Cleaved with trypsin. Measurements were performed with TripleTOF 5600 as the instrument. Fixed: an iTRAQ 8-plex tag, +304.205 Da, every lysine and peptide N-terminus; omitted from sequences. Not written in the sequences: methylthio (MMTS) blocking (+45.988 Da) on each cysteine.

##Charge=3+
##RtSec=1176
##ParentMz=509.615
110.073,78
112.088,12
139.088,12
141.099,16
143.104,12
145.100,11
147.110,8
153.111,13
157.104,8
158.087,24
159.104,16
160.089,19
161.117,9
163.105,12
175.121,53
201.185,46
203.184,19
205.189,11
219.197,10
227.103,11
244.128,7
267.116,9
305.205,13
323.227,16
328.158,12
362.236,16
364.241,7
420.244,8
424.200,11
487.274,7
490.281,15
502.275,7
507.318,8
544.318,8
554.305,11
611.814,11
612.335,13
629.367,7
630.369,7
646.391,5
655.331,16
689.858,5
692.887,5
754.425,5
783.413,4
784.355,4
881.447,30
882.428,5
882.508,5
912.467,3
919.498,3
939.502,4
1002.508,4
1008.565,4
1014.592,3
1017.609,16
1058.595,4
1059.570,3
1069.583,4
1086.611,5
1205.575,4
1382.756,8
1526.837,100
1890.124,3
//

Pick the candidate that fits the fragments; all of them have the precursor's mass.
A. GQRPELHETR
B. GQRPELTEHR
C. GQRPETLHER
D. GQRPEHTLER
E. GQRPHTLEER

The answer is C, GQRPETLHER. Matched b and y ion counts: 4 for A, 5 for B, 8 for C, 5 for D and 5 for E.

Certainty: 99%
Explained peaks: 110.073 -> H immonium, 112.088 -> R-17 immonium, 175.121 -> y1, 362.236 -> b1, 424.200 -> y3-17, 487.274 -> b6^2+, 554.305 -> y4, 612.335 -> b8^2+, 629.367 -> b3-17, 646.391 -> b3, 881.447 -> y7, 1069.583 -> b7-17, 1086.611 -> b7, 1526.837 -> precursor